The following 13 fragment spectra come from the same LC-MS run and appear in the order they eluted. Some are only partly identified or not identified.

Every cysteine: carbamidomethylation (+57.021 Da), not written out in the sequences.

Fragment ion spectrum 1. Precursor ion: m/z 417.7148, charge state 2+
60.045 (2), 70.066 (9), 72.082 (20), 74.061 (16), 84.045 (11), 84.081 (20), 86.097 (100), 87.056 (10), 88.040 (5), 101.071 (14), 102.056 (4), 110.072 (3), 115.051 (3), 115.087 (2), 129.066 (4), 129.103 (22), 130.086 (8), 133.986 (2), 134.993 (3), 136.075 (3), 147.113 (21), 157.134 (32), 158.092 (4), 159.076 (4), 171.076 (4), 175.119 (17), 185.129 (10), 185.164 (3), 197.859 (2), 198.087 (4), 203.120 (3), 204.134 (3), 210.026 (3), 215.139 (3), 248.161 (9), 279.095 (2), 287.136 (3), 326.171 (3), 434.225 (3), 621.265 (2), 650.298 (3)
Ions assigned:
y1	147.11
y2	248.16
y4	434.23
y6	650.30
b2	185.13
y1-H2O	129.10
y1-NH3	130.09
a2	157.13
int LT	215.14
imm(T)	74.06
imm(E-H2O)	84.05
imm(K-NH3)	84.08
imm(L/I)	86.10
imm(D)	88.04
imm(E)	102.06
Possible peptides: {"ALTDGETK": 0.60}

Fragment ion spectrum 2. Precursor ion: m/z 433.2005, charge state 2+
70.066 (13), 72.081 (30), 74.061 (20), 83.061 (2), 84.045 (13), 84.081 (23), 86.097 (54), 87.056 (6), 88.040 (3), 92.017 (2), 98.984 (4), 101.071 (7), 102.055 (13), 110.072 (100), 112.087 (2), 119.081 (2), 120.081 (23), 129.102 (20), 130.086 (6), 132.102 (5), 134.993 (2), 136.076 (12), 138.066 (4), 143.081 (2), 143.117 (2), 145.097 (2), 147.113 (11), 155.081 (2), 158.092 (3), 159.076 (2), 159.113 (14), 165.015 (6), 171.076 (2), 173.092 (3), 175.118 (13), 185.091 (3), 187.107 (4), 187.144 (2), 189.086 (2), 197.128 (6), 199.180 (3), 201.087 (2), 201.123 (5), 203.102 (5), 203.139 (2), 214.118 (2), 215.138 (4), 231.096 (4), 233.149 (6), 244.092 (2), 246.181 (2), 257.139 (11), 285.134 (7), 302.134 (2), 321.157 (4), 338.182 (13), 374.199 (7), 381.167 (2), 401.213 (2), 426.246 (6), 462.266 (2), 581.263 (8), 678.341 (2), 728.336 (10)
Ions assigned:
y1	175.12
y5	581.26
y6	728.34
b2	285.13
y1-NH3	158.09
a2	257.14
imm(D)	88.04
imm(H)	110.07
imm(R-NH3)	112.09
imm(F)	120.08
imm(Y)	136.08
Possible peptides: {"HFDAYGR": 0.25}

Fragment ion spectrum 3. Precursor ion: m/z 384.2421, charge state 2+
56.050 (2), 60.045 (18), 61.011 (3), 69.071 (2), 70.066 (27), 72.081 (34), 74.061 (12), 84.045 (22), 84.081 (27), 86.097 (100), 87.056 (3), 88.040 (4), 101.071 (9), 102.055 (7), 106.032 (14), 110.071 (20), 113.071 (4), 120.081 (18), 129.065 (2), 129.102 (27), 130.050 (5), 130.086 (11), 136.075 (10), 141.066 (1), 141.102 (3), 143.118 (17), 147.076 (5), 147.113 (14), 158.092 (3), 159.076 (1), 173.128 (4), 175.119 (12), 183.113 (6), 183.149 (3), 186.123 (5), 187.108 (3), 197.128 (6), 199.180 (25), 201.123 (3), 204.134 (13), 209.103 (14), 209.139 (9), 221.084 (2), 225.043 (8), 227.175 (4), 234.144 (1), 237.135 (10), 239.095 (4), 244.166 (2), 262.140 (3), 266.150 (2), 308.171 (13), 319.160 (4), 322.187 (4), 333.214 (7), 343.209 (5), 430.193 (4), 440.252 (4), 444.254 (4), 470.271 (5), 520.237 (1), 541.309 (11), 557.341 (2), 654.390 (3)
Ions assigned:
y1	147.11
y2	234.14
y3	333.21
y4	470.27
y5	541.31
y6	654.39
b2	227.18
y1-H2O	129.10
y1-NH3	130.09
a2	199.18
int AHV	308.17
int IAH	322.19
imm(S)	60.05
imm(V)	72.08
imm(K-NH3)	84.08
imm(L/I)	86.10
imm(H)	110.07
Possible peptides: {"LIAHVSK": 0.90}
Calculated monoisotopic mass: 766.4701 Da | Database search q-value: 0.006 | Organism: Danio rerio

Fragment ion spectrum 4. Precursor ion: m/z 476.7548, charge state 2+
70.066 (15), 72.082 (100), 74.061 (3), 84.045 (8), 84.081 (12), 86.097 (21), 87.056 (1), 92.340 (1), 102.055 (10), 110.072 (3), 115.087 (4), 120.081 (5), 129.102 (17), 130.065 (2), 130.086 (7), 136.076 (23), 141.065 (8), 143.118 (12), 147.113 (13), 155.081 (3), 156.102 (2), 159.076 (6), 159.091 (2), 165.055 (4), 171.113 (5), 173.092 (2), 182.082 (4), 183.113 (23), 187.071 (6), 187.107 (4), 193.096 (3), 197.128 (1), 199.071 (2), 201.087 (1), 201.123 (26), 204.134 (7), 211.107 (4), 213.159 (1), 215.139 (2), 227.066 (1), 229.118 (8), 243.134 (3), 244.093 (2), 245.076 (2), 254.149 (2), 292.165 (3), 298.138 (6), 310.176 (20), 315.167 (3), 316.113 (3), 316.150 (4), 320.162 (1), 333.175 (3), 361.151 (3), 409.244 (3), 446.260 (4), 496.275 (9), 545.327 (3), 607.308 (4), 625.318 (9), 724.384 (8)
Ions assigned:
y1	147.11
y2	310.18
y3	409.24
y6	724.38
b2	229.12
b3	316.15
y1-H2O	129.10
y1-NH3	130.09
y2-H2O	292.17
b2-H2O	211.11
b3-H2O	298.14
b6-H2O	625.32
a2	201.12
int IV	213.16
imm(V)	72.08
imm(K-NH3)	84.08
imm(L/I)	86.10
imm(Y)	136.08
Possible peptides: {"DLSDIVYK": 0.65}

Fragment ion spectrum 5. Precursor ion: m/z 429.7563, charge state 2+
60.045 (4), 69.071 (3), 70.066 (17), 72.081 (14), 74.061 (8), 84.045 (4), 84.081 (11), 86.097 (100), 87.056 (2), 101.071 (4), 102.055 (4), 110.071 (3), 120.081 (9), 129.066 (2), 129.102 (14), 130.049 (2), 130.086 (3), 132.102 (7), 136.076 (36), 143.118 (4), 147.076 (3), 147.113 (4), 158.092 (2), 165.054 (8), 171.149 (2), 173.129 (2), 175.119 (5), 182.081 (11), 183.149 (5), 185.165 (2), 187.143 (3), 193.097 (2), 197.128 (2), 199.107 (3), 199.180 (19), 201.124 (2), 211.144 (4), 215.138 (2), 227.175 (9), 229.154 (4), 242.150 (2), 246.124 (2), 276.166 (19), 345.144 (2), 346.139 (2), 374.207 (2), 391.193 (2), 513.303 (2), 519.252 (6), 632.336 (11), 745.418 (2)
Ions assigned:
y1	175.12
y2	276.17
y3	391.19
y4	519.25
y5	632.34
y6	745.42
b2	227.18
y1-NH3	158.09
a2	199.18
int IQ	242.15
imm(T)	74.06
imm(Q-NH3)	84.05
imm(L/I)	86.10
imm(Q)	101.07
Possible peptides: {"ILIQDTR": 0.95}
Calculated monoisotopic mass: 857.4971 Da | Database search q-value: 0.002 | Organism: Danio rerio

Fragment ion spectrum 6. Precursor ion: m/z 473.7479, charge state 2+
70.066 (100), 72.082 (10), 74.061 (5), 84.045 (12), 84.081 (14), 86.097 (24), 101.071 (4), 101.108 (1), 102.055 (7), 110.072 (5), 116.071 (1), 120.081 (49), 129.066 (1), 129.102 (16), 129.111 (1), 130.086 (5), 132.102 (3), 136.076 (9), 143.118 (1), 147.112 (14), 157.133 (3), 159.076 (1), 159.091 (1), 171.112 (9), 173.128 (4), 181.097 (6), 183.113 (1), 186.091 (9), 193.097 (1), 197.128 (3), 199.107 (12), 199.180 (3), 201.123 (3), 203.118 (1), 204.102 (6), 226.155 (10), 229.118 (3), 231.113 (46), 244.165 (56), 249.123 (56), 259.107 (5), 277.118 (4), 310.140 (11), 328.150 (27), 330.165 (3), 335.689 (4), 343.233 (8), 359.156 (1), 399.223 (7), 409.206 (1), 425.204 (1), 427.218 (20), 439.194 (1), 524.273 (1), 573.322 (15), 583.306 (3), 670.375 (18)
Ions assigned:
y1	147.11
y2	244.17
y3	343.23
y5	573.32
y6	670.38
y6^2	335.69
b2	277.12
y1-H2O	129.10
y1-NH3	130.09
y2-H2O	226.16
b2-H2O	259.11
a1	102.06
a2	249.12
int PT-CO	171.11
int PT-H2O	181.10
int VP	197.13
int PT	199.11
int EV-CO	201.12
int EV	229.12
int PTE-H2O	310.14
int PTE	328.15
int TEV	330.17
int PTEV	427.22
int PTEVP	524.27
imm(P)	70.07
imm(V)	72.08
imm(T)	74.06
imm(E-H2O)	84.05
imm(K-NH3)	84.08
imm(K)	101.11
imm(F)	120.08
Possible peptides: {"EFPTEVPK": 0.75}

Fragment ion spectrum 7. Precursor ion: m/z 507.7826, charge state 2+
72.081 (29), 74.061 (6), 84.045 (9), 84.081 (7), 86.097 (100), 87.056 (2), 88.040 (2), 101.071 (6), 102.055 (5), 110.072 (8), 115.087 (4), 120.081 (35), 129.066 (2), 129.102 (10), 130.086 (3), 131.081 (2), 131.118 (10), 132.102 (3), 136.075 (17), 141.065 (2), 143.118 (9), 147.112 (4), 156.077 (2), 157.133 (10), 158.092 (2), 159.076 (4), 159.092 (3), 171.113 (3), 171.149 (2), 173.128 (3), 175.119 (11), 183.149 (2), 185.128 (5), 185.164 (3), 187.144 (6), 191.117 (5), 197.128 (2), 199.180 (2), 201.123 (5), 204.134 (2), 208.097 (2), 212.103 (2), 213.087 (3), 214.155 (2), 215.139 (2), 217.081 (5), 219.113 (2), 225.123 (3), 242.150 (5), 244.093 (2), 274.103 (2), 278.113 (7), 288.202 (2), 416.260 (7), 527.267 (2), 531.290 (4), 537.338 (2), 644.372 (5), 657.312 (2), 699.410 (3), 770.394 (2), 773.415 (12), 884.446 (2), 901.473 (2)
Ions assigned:
y1	175.12
y2	288.20
y3	416.26
y4	531.29
y5	644.37
y6	773.42
y7	901.47
b2	242.15
y1-NH3	158.09
y7-NH3	884.45
b2-NH3	225.12
a2	214.16
imm(E-H2O)	84.05
imm(L/I)	86.10
imm(D)	88.04
imm(Q)	101.07
imm(E)	102.06
Possible peptides: {"IQELDQIR": 0.98}
Calculated monoisotopic mass: 1013.5506 Da | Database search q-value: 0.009 | Organism: Danio rerio

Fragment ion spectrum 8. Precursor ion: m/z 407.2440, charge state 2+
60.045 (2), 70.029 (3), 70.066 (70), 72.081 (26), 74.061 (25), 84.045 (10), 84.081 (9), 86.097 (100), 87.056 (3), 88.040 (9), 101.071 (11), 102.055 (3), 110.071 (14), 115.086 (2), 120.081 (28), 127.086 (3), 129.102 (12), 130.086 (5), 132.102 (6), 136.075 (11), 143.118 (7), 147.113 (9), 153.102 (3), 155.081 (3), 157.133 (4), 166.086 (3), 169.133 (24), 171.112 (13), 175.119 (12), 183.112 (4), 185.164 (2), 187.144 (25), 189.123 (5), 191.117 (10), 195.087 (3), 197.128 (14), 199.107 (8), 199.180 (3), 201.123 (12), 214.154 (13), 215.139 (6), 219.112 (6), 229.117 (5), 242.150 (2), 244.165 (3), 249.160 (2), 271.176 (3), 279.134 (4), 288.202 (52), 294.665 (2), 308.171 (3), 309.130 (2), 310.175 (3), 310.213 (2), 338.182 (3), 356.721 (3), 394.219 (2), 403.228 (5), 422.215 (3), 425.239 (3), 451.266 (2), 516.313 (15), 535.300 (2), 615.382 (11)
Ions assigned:
y1	175.12
y2	288.20
y3	403.23
y4	516.31
y5	615.38
y6^2	356.72
b2	199.11
y2-NH3	271.18
a1	74.06
a2	171.11
int PV-CO	169.13
int PV	197.13
int LD-CO	201.12
int LD	229.12
int PVL	310.21
int PVLD	425.24
imm(P)	70.07
imm(V)	72.08
imm(L/I)	86.10
imm(D)	88.04
Possible peptides: {"TPVLDIR": 0.95}
Calculated monoisotopic mass: 812.4756 Da | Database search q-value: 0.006 | Organism: Danio rerio

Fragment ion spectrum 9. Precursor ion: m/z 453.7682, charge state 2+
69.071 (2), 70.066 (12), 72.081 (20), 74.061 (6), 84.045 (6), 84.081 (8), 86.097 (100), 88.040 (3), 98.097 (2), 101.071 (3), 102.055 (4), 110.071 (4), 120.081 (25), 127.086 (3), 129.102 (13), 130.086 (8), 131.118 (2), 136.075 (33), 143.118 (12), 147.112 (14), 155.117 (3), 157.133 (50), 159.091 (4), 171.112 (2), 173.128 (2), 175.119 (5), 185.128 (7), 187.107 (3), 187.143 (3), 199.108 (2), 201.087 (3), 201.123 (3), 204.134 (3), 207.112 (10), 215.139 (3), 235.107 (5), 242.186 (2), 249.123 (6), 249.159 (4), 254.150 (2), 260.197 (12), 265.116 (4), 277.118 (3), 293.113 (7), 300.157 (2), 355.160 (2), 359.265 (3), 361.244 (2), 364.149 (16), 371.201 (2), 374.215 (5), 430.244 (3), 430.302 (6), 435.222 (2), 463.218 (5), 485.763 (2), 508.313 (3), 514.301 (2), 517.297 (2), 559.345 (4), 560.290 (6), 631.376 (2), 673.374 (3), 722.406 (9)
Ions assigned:
y1	147.11
y2	260.20
y3	361.24
y4	508.31
y6	722.41
b2	185.13
b3	300.16
y1-H2O	129.10
y1-NH3	130.09
y2-H2O	242.19
a2	157.13
int TL-CO	187.14
int TL	215.14
int FT	249.12
int DVFT	463.22
imm(V)	72.08
imm(T)	74.06
imm(K-NH3)	84.08
imm(L/I)	86.10
imm(D)	88.04
imm(F)	120.08
Possible peptides: {"IADVFTLK": 0.85}
Calculated monoisotopic mass: 905.5222 Da | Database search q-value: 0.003

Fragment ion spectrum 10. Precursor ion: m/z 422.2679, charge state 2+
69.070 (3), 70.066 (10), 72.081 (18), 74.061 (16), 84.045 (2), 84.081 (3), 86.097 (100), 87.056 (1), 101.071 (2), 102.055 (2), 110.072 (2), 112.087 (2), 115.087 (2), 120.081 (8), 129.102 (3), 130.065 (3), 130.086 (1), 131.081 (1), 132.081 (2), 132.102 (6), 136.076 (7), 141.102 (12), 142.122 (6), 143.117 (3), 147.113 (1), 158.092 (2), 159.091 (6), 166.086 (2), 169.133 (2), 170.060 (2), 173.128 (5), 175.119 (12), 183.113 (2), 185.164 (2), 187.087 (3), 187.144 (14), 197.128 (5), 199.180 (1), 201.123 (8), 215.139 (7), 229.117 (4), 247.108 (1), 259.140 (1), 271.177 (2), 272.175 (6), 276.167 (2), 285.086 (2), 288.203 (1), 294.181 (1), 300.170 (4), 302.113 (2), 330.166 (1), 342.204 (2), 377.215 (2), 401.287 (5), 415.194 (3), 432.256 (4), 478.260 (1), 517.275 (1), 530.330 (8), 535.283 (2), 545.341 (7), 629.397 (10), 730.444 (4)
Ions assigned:
y1	175.12
y2	288.20
y3	401.29
y4	530.33
y5	629.40
y6	730.44
b2	215.14
y1-NH3	158.09
y2-NH3	271.18
b2-H2O	197.13
a2	187.14
int TV-CO	173.13
int TV-H2O	183.11
int TV	201.12
int VE	229.12
int TVE	330.17
int VEL	342.20
imm(V)	72.08
imm(T)	74.06
imm(E-H2O)	84.05
imm(L/I)	86.10
imm(E)	102.06
imm(R-NH3)	112.09
Possible peptides: {"ITVELLR": 0.95}
Calculated monoisotopic mass: 842.5226 Da | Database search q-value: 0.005 | Organism: Danio rerio

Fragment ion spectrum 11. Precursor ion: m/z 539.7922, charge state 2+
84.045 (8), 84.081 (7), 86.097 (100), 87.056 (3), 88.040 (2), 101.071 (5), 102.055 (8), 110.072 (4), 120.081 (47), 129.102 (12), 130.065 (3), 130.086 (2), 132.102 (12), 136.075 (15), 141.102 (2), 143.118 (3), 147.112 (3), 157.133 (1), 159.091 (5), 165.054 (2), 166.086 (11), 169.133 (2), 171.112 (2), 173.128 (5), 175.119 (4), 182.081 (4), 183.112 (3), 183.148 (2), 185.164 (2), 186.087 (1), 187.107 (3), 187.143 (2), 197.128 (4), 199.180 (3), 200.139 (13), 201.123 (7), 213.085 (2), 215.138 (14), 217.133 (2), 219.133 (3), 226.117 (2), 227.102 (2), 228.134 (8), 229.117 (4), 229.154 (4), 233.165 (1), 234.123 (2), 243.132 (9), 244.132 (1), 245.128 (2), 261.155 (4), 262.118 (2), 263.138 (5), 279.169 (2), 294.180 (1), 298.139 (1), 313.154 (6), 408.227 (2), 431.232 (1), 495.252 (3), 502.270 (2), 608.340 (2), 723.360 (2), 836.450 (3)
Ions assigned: nothing assigned
Possible peptides: unknown

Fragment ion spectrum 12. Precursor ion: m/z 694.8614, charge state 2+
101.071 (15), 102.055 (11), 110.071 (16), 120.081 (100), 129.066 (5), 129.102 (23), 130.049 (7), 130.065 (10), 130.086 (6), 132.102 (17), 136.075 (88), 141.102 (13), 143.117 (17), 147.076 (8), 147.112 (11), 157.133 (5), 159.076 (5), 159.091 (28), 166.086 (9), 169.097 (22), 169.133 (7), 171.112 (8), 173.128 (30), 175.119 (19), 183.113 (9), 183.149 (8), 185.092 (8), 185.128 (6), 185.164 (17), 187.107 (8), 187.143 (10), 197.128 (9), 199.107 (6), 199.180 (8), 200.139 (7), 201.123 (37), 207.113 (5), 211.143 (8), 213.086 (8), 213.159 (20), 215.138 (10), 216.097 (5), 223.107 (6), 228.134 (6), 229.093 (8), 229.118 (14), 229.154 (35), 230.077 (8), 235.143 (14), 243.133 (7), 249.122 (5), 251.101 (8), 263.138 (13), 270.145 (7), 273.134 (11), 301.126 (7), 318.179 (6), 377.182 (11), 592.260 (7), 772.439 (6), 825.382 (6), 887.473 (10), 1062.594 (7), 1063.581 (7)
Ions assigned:
y1	175.12
y6	772.44
y7	887.47
b2	201.12
b2-H2O	183.11
b3-H2O	270.15
a2	173.13
imm(W)	159.09
Possible peptides: {"ISSDVDINLAWR": 0.80}

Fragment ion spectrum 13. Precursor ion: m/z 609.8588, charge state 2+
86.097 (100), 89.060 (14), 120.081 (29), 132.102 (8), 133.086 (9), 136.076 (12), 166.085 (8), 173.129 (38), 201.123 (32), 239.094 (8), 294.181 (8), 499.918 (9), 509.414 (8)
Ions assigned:
y2	294.18
b2	201.12
a2	173.13
imm(L/I)	86.10
imm(F)	120.08
Possible peptides: {"SLVNLVDAIFK": 0.45}

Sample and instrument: Sample from Danio rerio. Recorded for this sample: material: whole larvae; time: 6 days post fertilization. Proteins were subjected to digestion with trypsin. Spectra from Q Exactive.